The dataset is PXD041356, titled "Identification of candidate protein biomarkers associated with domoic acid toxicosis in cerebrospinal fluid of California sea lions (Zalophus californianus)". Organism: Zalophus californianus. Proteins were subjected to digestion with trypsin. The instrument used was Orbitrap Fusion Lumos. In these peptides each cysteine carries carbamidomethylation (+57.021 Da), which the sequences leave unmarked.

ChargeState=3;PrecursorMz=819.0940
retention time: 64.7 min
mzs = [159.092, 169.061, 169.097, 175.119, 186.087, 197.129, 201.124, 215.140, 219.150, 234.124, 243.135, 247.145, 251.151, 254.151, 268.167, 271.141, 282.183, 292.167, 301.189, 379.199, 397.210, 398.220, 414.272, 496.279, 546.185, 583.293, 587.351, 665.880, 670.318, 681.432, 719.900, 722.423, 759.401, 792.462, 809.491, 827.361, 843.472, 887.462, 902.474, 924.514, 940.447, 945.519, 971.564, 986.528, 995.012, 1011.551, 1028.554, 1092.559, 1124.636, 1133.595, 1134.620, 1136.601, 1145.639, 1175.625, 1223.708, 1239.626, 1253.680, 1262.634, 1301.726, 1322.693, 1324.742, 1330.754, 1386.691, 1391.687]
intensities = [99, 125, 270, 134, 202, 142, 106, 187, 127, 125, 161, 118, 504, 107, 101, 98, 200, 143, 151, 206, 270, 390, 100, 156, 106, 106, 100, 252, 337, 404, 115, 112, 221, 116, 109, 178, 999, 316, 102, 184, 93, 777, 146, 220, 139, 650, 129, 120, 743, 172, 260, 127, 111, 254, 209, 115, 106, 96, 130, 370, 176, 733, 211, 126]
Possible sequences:
  GQPALWDEDIPVYKPGTLATQR 0.90
Modifications: none | Chemical formula: C111H171N29O34 | Monoisotopic mass: 2454.2543 Da | Precursor mass error: +2.4 ppm | Intensity explained: 24% | Cleavages seen: 7 of 21 | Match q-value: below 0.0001 | Source protein: Choline dehydrogenase (CHDH, A0A6J2C8B8) | Taxon: Zalophus californianus | Neutral mass: 2454.260 Da | Order not fixed by the main ion series: G1-Q2, P3-L5, W6-D9, P11-Y13, P15-Q21
Peak identities: 175.119 y1 | 843.472 y8 | 971.564 y9 | 1330.754 y12 | 665.880 y12²⁺ | 722.423 y13²⁺ | 995.012 y17²⁺ | 186.087 b2 | 169.061 b2-NH3 | 282.183 internal-PAL | 546.185 internal-WDED | 583.293 internal-PALWD | 159.092 imm(W)
Further peaks fit a co-eluting peptide: ELATVLSDQPGLLGPK/2 at m/z 819.46, with 243.135 b2 | 301.189 y3 | 414.272 y4 | 681.432 y7 | 809.491 y8 | 924.514 y9 | 1011.551 y10 | 1124.636 y11 | 1223.708 y12